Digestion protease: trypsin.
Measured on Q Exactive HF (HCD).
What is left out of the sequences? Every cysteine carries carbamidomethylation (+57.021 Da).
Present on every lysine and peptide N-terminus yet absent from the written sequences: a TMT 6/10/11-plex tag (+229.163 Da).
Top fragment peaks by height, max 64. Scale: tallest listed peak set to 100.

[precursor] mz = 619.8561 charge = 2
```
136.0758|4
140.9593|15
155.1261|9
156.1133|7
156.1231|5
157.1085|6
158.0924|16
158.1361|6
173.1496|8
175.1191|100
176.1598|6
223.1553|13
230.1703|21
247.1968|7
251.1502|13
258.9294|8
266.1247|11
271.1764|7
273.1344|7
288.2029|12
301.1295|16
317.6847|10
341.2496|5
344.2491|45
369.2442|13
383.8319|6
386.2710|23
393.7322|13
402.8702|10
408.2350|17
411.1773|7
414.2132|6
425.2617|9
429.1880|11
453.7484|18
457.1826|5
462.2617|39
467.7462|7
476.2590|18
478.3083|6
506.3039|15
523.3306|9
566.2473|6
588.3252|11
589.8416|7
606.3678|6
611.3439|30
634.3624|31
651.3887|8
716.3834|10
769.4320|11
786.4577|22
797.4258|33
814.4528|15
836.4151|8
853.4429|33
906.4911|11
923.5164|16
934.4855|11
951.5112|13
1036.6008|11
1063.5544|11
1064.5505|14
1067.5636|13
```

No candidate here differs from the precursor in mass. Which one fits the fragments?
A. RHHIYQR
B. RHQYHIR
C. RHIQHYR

(B)
A count of matched b and y ions gives 5 for A, 12 for B and 5 for C.

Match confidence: 99%
Peak labels:
175.1191: y1
797.4258: b4-NH3
853.4429: y6
634.3624: b3-NH3
611.3439: precursor-NH3 2+
386.2710: b1
786.4577: a4
230.1703: cleaved tag
476.2590: b5 2+
408.2350: y3-NH3
301.1295: internal-YH
158.0924: y1-NH3
923.5164: a5
814.4528: b4
506.3039: b2-NH3
251.1502: internal-HI
951.5112: b5
223.1553: internal-HI-CO
288.2029: y2
429.1880: internal-HQY
266.1247: internal-HQ
588.3252: y4
934.4855: b5-NH3
716.3834: y5
523.3306: b2
425.2617: y3
651.3887: b3
836.4151: y6-NH3
273.1344: internal-YH-CO
467.7462: b5-NH3 2+
271.1764: y2-NH3
566.2473: internal-HQYH
157.1085: y1-H2O
414.2132: internal-YHI
136.0758: imm. Y